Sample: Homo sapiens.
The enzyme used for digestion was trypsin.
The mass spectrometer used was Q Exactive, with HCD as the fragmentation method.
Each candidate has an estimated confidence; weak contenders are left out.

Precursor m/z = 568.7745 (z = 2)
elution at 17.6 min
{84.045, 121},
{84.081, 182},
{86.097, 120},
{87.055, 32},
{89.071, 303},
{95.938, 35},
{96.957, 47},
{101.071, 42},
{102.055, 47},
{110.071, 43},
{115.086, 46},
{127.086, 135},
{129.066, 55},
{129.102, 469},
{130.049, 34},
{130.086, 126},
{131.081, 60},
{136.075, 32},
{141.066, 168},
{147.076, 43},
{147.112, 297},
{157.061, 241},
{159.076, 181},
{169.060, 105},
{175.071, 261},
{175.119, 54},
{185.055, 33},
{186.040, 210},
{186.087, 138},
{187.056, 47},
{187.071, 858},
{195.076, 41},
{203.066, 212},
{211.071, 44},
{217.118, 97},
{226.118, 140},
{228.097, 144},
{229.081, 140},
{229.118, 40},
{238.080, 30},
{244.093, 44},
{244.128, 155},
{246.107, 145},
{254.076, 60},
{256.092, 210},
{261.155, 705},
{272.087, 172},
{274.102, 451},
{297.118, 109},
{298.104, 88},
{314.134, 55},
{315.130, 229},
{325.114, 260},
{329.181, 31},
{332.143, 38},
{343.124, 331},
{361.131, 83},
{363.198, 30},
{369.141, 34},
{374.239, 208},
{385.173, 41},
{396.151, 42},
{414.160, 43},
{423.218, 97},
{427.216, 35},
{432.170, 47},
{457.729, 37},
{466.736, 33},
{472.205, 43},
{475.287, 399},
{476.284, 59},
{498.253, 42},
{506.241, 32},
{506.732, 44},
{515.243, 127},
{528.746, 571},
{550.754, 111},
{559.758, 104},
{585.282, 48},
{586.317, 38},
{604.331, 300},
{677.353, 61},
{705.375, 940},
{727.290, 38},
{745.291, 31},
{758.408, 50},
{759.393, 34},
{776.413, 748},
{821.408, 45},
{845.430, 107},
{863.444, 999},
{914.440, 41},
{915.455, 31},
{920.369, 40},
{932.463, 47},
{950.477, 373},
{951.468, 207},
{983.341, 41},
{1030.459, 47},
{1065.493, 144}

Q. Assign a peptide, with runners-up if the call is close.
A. AN(+0.98)SSATETINK
How sure: 98%

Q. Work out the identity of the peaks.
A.
- 147.11: y1
- 261.16: y2
- 374.24: y3
- 475.29: y4
- 604.33: y5
- 705.38: y6
- 776.41: y7
- 863.44: y8
- 950.48: y9
- 1065.49: y10
- 187.07: b2
- 274.10: b3
- 361.13: b4
- 432.17: b5
- 129.10: y1-18
- 130.09: y1-17
- 244.13: y2-17
- 586.32: y5-18
- 758.41: y7-18
- 759.39: y7-17
- 845.43: y8-18
- 423.22: y8-18^2
- 932.46: y9-18
- 466.74: y9-18^2
- 169.06: b2-18
- 256.09: b3-18
- 343.12: b4-18
- 414.16: b5-18
- 745.29: b8-18
- 159.08: a2
- 246.11: a3
- 147.08: internal SS-28
- 157.06: internal SS-18
- 175.07: internal SS
- 185.06: internal N(+0.98)S-18
- 203.07: internal N(+0.98)S
- 314.13: internal TET-18
- 329.18: internal TIN
- 332.14: internal TET
- 84.05: imm. E-18
- 84.08: imm. K-17
- 86.10: imm. L/I
- 87.06: imm. N
- 102.06: imm. E

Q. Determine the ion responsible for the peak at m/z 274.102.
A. The peak at m/z 274.102 is b3: the first 3 residues (ANS), charge 1+.

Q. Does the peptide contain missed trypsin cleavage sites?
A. Missed sites: 0.

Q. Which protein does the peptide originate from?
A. Desmoplakin (DSP, P15924), residues 1517 to 1527.